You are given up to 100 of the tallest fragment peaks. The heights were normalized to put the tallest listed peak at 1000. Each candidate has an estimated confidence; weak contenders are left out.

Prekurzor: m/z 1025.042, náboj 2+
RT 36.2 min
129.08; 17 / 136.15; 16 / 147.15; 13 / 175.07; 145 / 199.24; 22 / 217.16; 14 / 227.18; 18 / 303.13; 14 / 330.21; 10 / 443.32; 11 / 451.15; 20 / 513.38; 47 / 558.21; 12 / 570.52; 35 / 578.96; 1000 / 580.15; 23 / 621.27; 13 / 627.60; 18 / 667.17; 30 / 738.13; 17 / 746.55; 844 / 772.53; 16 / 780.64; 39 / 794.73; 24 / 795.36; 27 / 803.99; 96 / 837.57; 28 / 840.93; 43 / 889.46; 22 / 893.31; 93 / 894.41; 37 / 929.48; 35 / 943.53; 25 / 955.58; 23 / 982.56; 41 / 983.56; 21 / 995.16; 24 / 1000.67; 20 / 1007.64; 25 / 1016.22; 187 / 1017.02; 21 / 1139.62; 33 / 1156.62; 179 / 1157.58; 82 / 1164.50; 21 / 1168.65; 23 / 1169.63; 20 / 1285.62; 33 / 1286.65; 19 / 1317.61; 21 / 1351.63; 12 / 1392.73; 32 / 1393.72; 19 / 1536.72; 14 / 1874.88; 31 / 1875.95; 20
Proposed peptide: LLSEN[+0.9840]GYDPVYGARPLKR (0.90)
Mods: deamidation on N5
Molecular formula: C92H145N25O28
Calculated mass: 2048.0691 Da
Bond coverage: 7 of 17
Observed mass: 2048.069 Da
Assignments: 175.07 -> y1 +R | 303.13 -> y2 +K | 513.38 -> y4 +PL | 1156.62 -> y10 | 578.96 -> y10²⁺ | 746.55 -> y13²⁺ +GYD | 803.99 -> y14²⁺ +N[+0.9840] | 227.18 -> b2 +LL | 558.21 -> b5 +SEN[+0.9840] | 893.31 -> b8 +GYD | 1536.72 -> b14 | 1874.88 -> b17 +PLK | 943.53 -> y8-NH3 | 1139.62 -> y10-NH3 | 199.24 -> a2 | 1016.22 -> prec-H2O²⁺ | 894.41 -> b8 isotope | 1157.58 -> y10 isotope | 1875.95 -> b17 isotope

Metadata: The protease used was trypsin. MS2 spectra: HCD, acquired on Orbitrap Fusion. The fragment scans are low resolution (about ±0.5 m/z).